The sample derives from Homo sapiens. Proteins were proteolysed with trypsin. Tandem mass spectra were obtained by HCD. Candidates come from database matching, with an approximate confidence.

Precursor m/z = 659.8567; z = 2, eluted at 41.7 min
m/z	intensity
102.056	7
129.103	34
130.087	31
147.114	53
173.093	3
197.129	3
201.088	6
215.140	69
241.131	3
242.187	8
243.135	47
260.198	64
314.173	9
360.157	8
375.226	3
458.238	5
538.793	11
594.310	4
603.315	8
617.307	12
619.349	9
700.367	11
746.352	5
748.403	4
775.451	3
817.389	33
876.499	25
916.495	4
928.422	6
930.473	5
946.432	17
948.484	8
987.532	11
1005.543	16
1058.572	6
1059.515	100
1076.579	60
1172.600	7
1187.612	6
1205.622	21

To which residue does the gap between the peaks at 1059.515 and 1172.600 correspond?
A residue mass of 113.084, that of leucine or isoleucine (L/I), matches the observed gap of 113.085.

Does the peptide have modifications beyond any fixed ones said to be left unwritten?
Yes, it is modified: deamidation on Q4.

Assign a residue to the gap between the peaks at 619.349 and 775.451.
Peak-to-peak difference 156.102; matches arginine (R), residue mass 156.101.

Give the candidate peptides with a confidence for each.
LEAQ[+0.9840]TRPFDLK, high

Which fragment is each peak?
102.056 (imm E) | 129.103 (y1-H2O) | 130.087 (y1-NH3) | 147.114 (y1) | 173.093 (internal EA-CO) | 201.088 (internal EA) | 215.140 (a2) | 242.187 (y2-H2O) | 243.135 (b2) | 260.198 (y2) | 314.173 (b3) | 360.157 (internal PFD) | 375.226 (y3) | 458.238 (internal AQ[+0.9840]TR) | 538.793 (y9^2) | 594.310 (y10-H2O^2) | 603.315 (y10^2) | 619.349 (y5) | 700.367 (b6) | 775.451 (y6) | 876.499 (y7) | 987.532 (y8-H2O) | 1005.543 (y8) | 1058.572 (y9-H2O) | 1059.515 (b9) | 1076.579 (y9) | 1172.600 (b10) | 1187.612 (y10-H2O) | 1205.622 (y10)